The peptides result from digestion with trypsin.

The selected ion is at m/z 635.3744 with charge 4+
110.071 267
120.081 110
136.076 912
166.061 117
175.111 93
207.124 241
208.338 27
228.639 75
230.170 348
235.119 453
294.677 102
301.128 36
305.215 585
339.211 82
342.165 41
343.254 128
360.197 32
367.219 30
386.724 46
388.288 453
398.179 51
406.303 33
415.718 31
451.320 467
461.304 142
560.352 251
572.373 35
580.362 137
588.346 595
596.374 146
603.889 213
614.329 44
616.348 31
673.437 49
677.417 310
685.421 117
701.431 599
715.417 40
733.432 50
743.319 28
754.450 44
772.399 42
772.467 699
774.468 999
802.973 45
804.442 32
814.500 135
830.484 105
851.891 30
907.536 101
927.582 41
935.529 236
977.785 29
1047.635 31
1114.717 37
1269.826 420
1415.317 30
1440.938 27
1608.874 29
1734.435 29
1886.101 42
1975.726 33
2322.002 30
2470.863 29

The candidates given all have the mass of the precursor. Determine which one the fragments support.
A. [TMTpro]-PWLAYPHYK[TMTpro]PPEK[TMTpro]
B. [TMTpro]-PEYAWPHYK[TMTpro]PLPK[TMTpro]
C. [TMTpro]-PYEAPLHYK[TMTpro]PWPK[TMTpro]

Choice A, [TMTpro]-PWLAYPHYK[TMTpro]PPEK[TMTpro]. Match counts for b and y ions: 11 for A, 1 for B and 1 for C.

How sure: 0.99
Annotation: 110.071 is imm. H, 136.076 is imm. Y, 207.124 is int. PH-CO, 235.119 is int. PH, 301.128 is int. HY, 305.215 is intact tag, 339.211 is y3 2+, 451.320 is y1, 560.352 is a2, 580.362 is y2, 588.346 is b2, 596.374 is int. YK[TMTpro], 603.889 is y5 2+, 673.437 is a3, 677.417 is y3, 685.421 is y6 2+, 701.431 is b3, 733.432 is int. HYK[TMTpro], 754.450 is b4-H2O, 772.467 is b4, 774.468 is y4, 830.484 is int. PHYK[TMTpro], 907.536 is a5, 935.529 is b5